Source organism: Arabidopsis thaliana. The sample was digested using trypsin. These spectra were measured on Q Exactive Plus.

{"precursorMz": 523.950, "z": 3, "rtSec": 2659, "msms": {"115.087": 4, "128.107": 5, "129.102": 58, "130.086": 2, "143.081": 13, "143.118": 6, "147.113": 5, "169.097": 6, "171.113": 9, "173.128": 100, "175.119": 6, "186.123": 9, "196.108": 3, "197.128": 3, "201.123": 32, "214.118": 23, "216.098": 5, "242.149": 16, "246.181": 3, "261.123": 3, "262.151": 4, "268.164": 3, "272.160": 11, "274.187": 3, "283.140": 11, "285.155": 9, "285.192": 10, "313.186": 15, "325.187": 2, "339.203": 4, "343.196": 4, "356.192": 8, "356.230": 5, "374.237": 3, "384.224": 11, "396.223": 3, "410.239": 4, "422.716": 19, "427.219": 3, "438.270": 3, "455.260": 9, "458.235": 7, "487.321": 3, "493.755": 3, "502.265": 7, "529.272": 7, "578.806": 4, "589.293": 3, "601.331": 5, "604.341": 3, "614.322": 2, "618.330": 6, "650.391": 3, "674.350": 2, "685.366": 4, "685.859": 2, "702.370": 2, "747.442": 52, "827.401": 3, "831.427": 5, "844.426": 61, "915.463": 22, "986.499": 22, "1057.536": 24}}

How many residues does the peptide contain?
Residues: 16.

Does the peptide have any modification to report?
No modification to report.

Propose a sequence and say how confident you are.
TVAAAVAAAPENSNKR (very high)

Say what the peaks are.
115.087 internal AA-CO | 143.081 internal AA | 143.118 internal VA-CO | 169.097 internal AP | 171.113 internal VA | 173.128 a2+ | 175.119 y1+ | 201.123 b2+ | 214.118 internal AAA | 242.149 internal VAA | 272.160 b3+ | 313.186 internal VAAA | 325.187 b4-H2O+ | 343.196 b4+ | 396.223 b5-H2O+ | 422.716 y7++ | 458.235 y8++ | 493.755 y9++ | 529.272 y10++ | 578.806 y11++ | 614.322 y12++ | 618.330 y5+ | 685.366 y14++ | 827.401 y7-NH3+ | 844.426 y7+ | 915.463 y8+ | 986.499 y9+ | 1057.536 y10+
Likely interfering peptide: DGKPYIQVK (2+, m/z 524.29): 147.113 y1+ | 246.181 y2+ | 374.237 y3+ | 487.321 y4+ | 674.350 b6+ | 747.442 y6+